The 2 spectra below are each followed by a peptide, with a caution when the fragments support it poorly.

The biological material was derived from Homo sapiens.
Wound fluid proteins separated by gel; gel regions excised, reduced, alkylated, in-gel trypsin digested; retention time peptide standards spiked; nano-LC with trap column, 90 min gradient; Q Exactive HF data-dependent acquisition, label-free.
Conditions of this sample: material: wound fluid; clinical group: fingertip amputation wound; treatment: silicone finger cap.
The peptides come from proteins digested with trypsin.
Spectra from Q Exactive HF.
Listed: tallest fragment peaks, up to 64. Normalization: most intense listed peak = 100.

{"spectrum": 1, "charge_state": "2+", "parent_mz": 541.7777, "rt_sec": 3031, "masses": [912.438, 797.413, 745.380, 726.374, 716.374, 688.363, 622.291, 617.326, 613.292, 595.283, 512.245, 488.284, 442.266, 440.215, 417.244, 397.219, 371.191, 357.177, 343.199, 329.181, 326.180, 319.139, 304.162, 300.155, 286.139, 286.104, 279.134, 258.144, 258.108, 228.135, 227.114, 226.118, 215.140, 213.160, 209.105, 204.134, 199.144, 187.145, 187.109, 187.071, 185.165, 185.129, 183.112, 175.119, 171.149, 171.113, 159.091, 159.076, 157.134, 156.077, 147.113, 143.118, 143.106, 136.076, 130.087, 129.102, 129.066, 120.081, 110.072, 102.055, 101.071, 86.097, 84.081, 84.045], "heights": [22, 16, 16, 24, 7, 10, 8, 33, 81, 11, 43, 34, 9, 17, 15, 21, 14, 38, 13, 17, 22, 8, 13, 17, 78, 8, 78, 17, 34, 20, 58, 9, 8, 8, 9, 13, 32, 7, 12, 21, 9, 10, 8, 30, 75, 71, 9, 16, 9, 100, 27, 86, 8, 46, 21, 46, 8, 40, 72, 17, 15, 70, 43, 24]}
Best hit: VAE[Carbamidomethyl]IEHAEK
Estimated confidence: 80%
Runners-up: [Carbamidomethyl]-VAEIEHAEK (5%)
The doubt is over which residue is modified.
Observed mass: 1081.541 Da
Assignments for the leading candidate:
y1: 147.113
y5: 613.292
y6: 726.374
y7: 912.438
b2: 171.113
b3: 357.177
y1-18: 129.102
y1-17: 130.087
y2-18: 258.144
y5-18: 595.283
a2: 143.118
a3: 329.181
int AE[Carbamidomethyl]I: 371.191
imm. E-18: 84.045
imm. K-17: 84.081
imm. L/I: 86.097
imm. E: 102.055
imm. H: 110.072

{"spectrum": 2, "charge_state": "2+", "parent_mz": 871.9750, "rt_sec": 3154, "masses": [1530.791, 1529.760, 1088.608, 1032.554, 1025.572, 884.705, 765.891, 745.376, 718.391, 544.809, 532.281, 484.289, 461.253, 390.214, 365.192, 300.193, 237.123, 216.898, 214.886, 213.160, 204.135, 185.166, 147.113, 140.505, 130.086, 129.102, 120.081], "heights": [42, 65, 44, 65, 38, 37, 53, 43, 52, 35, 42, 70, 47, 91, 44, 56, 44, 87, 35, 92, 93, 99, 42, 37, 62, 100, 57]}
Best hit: VLSPADKTNVK[Carboxymethyl]AAWGK
Estimated confidence: 75%
Observed mass: 1741.935 Da
Assignments:
y1: 147.113
y2: 204.135
y3: 390.214
y4: 461.253
y5: 532.281
y6: 718.391
y9: 1032.554
y14: 1530.791
y14(2+): 765.891
b2: 213.160
b3: 300.193
b10: 1025.572
y1-18: 129.102
y1-17: 130.086
a2: 185.166